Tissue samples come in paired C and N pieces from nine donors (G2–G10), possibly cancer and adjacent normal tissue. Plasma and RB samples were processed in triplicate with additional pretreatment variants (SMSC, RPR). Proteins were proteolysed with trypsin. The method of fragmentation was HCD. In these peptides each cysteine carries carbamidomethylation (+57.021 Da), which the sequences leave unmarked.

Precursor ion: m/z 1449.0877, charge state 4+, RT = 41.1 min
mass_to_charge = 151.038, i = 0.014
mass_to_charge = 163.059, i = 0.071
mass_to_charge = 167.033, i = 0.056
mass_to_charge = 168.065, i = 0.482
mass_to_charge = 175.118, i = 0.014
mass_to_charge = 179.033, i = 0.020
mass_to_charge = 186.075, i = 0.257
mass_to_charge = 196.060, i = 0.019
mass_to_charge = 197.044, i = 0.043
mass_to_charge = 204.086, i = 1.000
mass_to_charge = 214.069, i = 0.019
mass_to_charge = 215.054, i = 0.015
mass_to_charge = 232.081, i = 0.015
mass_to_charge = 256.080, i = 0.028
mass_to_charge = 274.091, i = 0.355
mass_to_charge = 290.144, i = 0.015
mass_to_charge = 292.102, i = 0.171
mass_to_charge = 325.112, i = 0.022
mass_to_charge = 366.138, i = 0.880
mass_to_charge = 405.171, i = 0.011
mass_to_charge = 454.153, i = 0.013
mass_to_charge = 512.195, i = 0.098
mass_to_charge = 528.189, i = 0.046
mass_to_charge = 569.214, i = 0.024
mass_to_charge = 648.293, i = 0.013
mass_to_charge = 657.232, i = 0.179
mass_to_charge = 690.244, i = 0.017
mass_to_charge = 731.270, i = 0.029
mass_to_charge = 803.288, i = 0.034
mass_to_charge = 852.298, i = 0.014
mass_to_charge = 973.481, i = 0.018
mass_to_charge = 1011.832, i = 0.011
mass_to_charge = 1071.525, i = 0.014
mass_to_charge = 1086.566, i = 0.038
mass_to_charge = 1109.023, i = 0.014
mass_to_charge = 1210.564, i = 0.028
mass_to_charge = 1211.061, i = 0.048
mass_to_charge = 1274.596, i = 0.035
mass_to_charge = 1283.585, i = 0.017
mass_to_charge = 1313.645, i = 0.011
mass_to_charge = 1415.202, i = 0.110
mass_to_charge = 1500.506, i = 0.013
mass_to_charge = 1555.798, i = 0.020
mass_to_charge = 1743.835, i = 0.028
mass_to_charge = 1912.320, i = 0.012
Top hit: SLGSGGSVSQLFSN(HexNAc7Hex7Fuc1NeuAc3)FTGSVDDR picked at isotope +1
Confidence: probable
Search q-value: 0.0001; Measured neutral mass: 5792.322 Da (M+1 peak)
Fragment matches: 168.065: oxonium HexNAc-2H2O, 175.118: y1+, 186.075: oxonium HexNAc-H2O, 204.086: oxonium HexNAc, 274.091: oxonium NeuAc-H2O, 290.144: y2+, 292.102: oxonium NeuAc, 366.138: oxonium HexHexNAc, 405.171: y3+, 512.195: oxonium HexHexNAcFuc, 528.189: oxonium Hex2HexNAc, 648.293: y6+, 657.232: oxonium HexHexNAcNeuAc, 973.481: b11+, 1109.023: Y0++, 1210.564: Y1++, 1211.061: Y1++ M+1, 1283.585: Y1+Fuc++